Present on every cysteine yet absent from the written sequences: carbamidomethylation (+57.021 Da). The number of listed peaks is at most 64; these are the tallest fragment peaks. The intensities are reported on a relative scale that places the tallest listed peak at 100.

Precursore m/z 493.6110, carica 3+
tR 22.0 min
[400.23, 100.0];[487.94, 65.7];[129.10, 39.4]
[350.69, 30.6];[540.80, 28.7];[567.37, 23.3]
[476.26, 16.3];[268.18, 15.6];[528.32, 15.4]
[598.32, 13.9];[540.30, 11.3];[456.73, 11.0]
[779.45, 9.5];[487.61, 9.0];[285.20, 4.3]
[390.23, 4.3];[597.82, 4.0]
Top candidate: KRPGKPDGDKPAGR
P(correct): 90%
PTMs: none; Chemical formula: C62H107N23O19; Precursor error: -0.1 ppm; Protein's organism: Pseudomonas putida; Precursor neutral mass: 1477.811 Da; Order not fixed by the main ion series: K1-R2, P3-K5, P6-D7, G8-D9, P11-R14
Labelled peaks: 400.23 y4 | 528.32 y5 | 350.69 y7²⁺ | 456.73 y9²⁺ | 597.82 y12²⁺ | 285.20 b2 | 567.37 b5 | 779.45 b7 | 390.23 b7²⁺ | 476.26 b9²⁺ | 540.30 b10²⁺ | 268.18 b2-NH3 | 487.61 precursor-H2O³⁺ | 487.94 precursor-NH3³⁺

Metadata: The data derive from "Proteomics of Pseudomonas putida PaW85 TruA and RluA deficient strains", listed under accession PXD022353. The sample derives from Pseudomonas putida KT2440. Sample details: strain: PaW85 (KT2440 isogenic); material: whole cells; genotype: rluA deletion; medium: M9 glucose + casamino acids; time: mid-log phase. Digestion enzyme: trypsin. The spectra were recorded on LTQ Orbitrap XL.